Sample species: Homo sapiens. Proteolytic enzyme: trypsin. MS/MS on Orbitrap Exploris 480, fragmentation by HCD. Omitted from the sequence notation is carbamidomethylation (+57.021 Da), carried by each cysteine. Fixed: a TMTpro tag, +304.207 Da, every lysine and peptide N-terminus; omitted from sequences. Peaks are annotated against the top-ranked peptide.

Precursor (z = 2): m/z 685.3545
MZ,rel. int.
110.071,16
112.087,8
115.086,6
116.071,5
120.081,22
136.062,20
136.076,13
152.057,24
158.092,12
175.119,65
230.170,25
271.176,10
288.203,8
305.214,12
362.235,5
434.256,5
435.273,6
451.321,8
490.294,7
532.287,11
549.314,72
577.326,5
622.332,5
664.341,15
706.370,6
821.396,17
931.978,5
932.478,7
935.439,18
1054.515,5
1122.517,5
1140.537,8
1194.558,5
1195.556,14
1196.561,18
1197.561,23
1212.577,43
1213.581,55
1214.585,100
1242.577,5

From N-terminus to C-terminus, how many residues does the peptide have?
Residue count: 9.

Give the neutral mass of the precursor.
1368.694 Da = 2 × (m/z − 1.00728).

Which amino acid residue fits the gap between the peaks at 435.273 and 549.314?
The peaks are 114.041 apart, matching asparagine (N) with residue mass 114.043.

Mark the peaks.
549.31 y4, 175.12 y1, 120.08 immonium F, 935.44 b6, 821.40 b5, 664.34 y5, 305.21 cleaved tag, 158.09 y1-NH3, 532.29 y4-NH3, 271.18 y2-NH3, 288.20 y2, 112.09 immonium R-NH3, 490.29 b2, 435.27 y3, 706.37 b4, 362.24 b1, 577.33 b3

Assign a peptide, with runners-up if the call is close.
GQSEDNFLR
Confidence: high, 99%
Next best: nothing close

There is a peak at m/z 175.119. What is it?
m/z 175.119 is y1: the last residue (R), charge 1+.